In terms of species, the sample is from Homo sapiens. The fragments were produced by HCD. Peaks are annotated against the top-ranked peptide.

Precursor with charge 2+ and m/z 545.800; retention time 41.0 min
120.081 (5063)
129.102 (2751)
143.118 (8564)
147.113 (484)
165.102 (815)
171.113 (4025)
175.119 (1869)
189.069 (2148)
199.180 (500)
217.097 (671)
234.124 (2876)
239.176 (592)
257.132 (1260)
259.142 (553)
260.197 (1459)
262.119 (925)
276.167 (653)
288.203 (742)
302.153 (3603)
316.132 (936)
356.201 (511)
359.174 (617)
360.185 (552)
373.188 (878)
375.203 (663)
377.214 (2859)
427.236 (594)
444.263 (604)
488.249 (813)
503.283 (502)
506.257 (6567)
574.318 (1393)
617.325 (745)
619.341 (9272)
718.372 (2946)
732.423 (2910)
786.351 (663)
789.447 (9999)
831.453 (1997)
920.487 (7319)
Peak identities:
- 175.119: y(1)
- 276.167: y(2)
- 377.214: y(3)
- 506.257: y(4)
- 619.341: y(5)
- 732.423: y(6)
- 789.447: y(7)
- 920.487: y(8)
- 171.113: b(2)
- 302.153: b(3)
- 359.174: b(4)
- 259.142: y(2)-NH3
- 360.185: y(3)-NH3
- 488.249: y(4)-H2O
- 143.118: a(2)
- 189.069: int. MG
Best hit: AVMGLIETTR
Chance of being right: 99%
Formula: C46H83N13O15S; Monoisotopic mass: 1089.5852 Da; Intensity explained: 67%; Bond coverage: 8 of 9; Source protein: Enoyl-CoA hydratase domain-containing protein 2, mitochondrial (ECHDC2, Q86YB7); Position in protein: 156-165; Organism: Homo sapiens; Neutral mass: 1089.585 Da; Residues whose order the peaks leave open: A1-V2